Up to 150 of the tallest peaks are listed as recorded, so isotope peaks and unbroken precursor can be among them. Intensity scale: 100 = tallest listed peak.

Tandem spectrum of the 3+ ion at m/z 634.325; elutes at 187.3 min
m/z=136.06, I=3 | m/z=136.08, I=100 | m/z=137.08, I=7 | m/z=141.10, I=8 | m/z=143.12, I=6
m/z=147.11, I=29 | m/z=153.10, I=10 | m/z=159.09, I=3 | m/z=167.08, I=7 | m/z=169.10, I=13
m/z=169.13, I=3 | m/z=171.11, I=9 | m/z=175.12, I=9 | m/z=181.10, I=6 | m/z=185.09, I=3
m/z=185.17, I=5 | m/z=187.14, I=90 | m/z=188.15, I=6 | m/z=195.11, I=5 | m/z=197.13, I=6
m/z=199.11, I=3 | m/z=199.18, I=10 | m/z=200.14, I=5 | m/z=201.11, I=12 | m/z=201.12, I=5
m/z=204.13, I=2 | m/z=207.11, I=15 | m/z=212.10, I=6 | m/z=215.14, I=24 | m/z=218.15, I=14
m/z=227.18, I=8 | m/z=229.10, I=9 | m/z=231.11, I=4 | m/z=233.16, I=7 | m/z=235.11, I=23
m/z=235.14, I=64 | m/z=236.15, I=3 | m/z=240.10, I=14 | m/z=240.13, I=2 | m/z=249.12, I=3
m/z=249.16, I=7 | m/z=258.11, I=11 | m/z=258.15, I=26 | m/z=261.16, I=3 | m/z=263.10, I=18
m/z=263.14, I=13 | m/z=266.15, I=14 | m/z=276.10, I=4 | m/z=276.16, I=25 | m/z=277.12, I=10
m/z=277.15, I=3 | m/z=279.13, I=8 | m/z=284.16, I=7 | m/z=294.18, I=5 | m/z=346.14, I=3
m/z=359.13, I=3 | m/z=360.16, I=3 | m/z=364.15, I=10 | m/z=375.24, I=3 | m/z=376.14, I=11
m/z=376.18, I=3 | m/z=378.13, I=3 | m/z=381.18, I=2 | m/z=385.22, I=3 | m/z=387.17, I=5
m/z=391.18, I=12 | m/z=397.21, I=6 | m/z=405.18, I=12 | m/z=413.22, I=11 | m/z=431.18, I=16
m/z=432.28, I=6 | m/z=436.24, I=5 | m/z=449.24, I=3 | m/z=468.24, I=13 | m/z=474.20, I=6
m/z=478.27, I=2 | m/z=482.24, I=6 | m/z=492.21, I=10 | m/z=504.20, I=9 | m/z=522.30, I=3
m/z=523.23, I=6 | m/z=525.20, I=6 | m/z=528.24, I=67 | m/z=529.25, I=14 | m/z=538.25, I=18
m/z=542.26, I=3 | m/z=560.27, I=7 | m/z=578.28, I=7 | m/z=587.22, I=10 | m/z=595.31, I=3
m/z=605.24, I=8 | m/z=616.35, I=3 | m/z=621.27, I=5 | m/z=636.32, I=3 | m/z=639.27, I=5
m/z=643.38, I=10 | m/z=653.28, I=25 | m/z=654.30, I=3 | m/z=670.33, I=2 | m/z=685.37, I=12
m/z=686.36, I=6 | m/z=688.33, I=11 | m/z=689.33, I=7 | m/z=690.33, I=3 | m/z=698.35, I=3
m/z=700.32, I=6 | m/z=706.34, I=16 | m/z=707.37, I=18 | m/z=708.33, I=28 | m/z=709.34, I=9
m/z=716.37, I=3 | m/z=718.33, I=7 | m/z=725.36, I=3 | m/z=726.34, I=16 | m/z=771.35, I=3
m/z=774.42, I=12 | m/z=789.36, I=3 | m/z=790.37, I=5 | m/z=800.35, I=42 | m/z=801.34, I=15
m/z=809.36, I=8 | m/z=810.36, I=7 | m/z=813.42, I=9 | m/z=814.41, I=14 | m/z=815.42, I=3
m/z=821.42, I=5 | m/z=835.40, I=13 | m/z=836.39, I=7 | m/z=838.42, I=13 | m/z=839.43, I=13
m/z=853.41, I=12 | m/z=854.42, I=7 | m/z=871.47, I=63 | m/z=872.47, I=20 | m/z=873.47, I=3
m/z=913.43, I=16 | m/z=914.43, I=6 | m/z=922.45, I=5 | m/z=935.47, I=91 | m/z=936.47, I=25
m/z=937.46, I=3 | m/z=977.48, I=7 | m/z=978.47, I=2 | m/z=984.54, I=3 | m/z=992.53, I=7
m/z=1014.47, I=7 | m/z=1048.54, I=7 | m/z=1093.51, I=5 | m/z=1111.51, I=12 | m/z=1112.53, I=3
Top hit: TLSFEQFLPMM[Oxidation]QTIAK, fairly high or TLSFEQFLPM[Oxidation]MQTIAK, very low
These differ only in where the modification sits.
Modifications: oxidation on M11 | Bonds covered: 11 of 15 | Neutral mass: 1899.953 Da | Order not shown by the fragments: T1-L2, S3-F4, M11-Q12, T13-I14
Labelled peaks (first sequence): y1 (147.11), a2 (187.14), a2+i (188.15), b2-H2O (197.13), y2-H2O (200.14), y2-NH3 (201.12), b2 (215.14), y2 (218.15), b3-H2O (284.16), internal SFE-H2O (346.14), internal SFE (364.15), internal PMM[Oxidation] (376.14), internal FEQ-H2O (387.17), internal FEQ (405.18), y4 (432.28), y8-CH4SO^2 (436.24), b4 (449.24), y8^2 (468.24), internal SFEQ (492.21), internal PMM[Oxidation]Q (504.20), b5-H2O (560.27), b5 (578.28), internal PMM[Oxidation]QT (605.24), b6-H2O (688.33), b6-H2O+i (689.33), b6-H2O+2i (690.33), b6 (706.34), y6 (707.37), internal PMM[Oxidation]QTI (718.33), b7-H2O (835.40), b7-NH3 (836.39), y7 (838.42), y7+i (839.43), b7 (853.41), b7+i (854.42), y8-CH4SO (871.47), y8-CH4SO+i (872.47), y8-CH4SO+2i (873.47), y8 (935.47), y8+i (936.47), y9 (1048.54)

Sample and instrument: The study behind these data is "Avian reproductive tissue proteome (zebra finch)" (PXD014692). The specimen is from Taeniopygia guttata. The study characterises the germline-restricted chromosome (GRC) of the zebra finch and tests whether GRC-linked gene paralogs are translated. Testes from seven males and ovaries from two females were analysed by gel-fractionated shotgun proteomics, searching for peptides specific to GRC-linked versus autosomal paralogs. Sample details: run type: fraction series; extract: RIPA buffer protein extract, SDS-PAGE in-gel tryptic digest. The proteins had been digested by trypsin. Fragmentation by HCD; spectra measured on Q Exactive.